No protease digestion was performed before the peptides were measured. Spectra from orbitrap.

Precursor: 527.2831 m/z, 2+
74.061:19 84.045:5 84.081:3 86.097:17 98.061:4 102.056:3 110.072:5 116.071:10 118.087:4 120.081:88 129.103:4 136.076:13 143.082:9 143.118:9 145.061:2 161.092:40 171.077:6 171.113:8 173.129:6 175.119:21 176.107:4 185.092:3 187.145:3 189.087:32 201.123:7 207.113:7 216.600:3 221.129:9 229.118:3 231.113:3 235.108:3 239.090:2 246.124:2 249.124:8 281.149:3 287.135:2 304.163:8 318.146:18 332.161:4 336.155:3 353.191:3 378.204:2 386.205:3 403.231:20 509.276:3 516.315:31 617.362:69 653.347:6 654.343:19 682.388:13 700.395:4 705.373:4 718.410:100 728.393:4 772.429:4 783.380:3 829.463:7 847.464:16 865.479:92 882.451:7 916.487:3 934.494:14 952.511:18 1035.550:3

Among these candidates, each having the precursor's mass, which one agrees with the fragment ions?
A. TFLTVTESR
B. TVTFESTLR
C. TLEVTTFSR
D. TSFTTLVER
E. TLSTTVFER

TSFTTLVER, option D. Counting the matched b and y ions gives 4 for A, 3 for B, 2 for C, 10 for D and 3 for E.

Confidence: confident
Explained peaks: 74.06 a1 | 84.05 immonium E-H2O | 86.10 immonium L/I | 102.06 immonium E | 120.08 immonium F | 161.09 a2 | 171.08 b2-H2O | 175.12 y1 | 189.09 b2 | 201.12 int(VE-CO) | 207.11 int(SF-CO) | 221.13 int(FT-CO) | 229.12 int(VE) | 231.11 int(FT-H2O) | 235.11 int(SF) | 249.12 int(FT) | 287.14 y2-NH3 | 304.16 y2 | 318.15 b3-H2O | 336.16 b3 | 386.21 y3-NH3 | 403.23 y3 | 516.32 y4 | 617.36 y5 | 700.40 y6-H2O | 718.41 y6 | 847.46 y7-H2O | 865.48 y7 | 934.49 y8-H2O | 952.51 y8